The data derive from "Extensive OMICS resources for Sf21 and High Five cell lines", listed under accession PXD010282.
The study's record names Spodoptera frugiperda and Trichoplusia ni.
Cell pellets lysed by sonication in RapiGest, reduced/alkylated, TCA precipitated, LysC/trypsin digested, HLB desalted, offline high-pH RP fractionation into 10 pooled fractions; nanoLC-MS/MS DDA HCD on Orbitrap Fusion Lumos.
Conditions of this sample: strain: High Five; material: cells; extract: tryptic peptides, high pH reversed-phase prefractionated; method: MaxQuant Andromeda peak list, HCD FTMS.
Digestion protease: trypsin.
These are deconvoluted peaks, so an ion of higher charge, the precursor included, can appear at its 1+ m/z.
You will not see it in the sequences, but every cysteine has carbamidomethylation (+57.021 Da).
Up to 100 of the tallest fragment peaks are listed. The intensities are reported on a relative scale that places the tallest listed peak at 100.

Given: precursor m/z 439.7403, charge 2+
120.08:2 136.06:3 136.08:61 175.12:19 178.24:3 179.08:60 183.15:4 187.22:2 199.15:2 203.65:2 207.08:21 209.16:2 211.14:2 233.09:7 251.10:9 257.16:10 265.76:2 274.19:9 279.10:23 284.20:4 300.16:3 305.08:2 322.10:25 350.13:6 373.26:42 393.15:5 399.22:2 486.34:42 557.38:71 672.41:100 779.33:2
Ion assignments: y1 (175.12), y2 (274.19), y3 (373.26), y4 (486.34), y5 (557.38), y6 (672.41), b1 (207.08), b2 (322.10), b3 (393.15), y2-NH3 (257.16), a1 (179.08), internal ALV (284.20), internal DAL (300.16), internal DALV (399.22), imm Y (136.08)
Best hit: [Carbamyl]-YDALVVR
Est. probability: 85%
Close rivals: other (confidence 15%)
Mods: carbamylation on the N-terminus
Elemental formula: C39H63N11O12
Calculated mass: 877.4658 Da
Precursor mass error: +0.3 ppm
Intensity explained: 87%
Precursor neutral mass: 877.466 Da